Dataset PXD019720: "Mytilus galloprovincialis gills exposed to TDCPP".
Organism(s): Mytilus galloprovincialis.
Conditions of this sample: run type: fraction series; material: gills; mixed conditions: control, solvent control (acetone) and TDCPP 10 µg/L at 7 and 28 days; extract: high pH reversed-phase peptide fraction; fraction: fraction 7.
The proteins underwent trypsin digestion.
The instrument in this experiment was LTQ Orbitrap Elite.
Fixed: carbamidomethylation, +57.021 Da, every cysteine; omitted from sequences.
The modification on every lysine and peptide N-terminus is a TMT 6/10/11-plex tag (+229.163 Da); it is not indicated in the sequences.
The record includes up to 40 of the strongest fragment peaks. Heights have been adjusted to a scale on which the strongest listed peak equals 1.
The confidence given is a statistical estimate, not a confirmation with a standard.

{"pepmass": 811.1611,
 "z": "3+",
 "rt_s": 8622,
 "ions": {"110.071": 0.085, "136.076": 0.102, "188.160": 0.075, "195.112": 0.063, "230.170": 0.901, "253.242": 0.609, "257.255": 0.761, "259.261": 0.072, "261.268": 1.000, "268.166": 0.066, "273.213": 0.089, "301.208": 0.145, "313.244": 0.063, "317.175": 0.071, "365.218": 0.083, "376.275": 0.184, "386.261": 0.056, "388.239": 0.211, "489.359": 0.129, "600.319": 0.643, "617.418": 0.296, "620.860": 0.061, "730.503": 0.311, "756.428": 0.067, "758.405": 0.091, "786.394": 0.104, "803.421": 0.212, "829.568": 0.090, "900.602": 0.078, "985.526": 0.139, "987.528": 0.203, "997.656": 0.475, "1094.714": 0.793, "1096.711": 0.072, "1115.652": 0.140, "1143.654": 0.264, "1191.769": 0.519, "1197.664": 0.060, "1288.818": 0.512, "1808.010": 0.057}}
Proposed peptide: ASPDWKPPPPAVIQLK
Probability: 99%
Modifications: only the fixed ones
Molecular formula: C107[13C]12H190N23[15N]3O27
Calculated mass: 2430.4607 Da
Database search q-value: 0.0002
Source protein: Protein disulfide-isomerase (MGAL_10B042352, A0A8B6BL85)
Taxon: Mytilus galloprovincialis
Residues whose order the peaks leave open: P3-D4
Ion assignments: 376.275 [y1]; 489.359 [y2]; 617.418 [y3]; 730.503 [y4]; 829.568 [y5]; 900.602 [y6]; 997.656 [y7]; 1094.714 [y8]; 1191.769 [y9]; 1288.818 [y10]; 301.208 [b1]; 388.239 [b2]; 600.319 [b4]; 786.394 [b5]; 1143.654 [b6]; 620.860 [b7^2]; 273.213 [a1]; 758.405 [a5]; 195.112 [internal PP]; 268.166 [internal PAV]; 365.218 [internal PPAV]; 756.428 [internal PDWK]; 230.170 [intact tag]